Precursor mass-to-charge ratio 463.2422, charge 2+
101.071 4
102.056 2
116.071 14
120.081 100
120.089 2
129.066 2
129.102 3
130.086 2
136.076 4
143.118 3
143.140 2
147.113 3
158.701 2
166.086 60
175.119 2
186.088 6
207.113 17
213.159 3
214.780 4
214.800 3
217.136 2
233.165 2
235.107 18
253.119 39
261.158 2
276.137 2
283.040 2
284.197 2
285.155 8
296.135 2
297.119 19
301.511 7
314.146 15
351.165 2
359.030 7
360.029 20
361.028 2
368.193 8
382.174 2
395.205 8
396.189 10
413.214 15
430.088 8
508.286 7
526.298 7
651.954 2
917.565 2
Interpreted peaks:
120.081 immonium F
166.086 y(1)+
253.119 y(2)+
297.119 b(3)-NH3+
235.107 y(2)-H2O+
413.214 b(4)+
314.146 b(3)+
396.189 b(4)-NH3+
395.205 b(4)-H2O+
285.155 internal GQV
526.298 b(5)+
508.286 b(5)-H2O+
186.088 b(2)+
101.071 a(1)+
213.159 internal VI
382.174 y(3)-H2O+
233.165 internal IF-CO
296.135 b(3)-H2O+
261.158 internal IF
First choice: QGQVIFSF
P(correct): 0.99
PTMs: none | Molecular formula: C44H64N10O12 | Calculated monoisotopic mass: 924.4705 Da | Error: -0.7 ppm | Bonds covered: 6 of 7 | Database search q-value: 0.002 | Observed mass: 924.470 Da

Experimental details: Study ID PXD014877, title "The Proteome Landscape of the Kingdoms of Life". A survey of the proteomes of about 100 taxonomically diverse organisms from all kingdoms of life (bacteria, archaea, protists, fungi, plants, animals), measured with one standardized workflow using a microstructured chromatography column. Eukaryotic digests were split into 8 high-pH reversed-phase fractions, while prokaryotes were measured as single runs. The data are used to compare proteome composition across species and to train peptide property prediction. The enzyme used for digestion was trypsin. Recorded with HCD fragmentation (instrument: Q Exactive).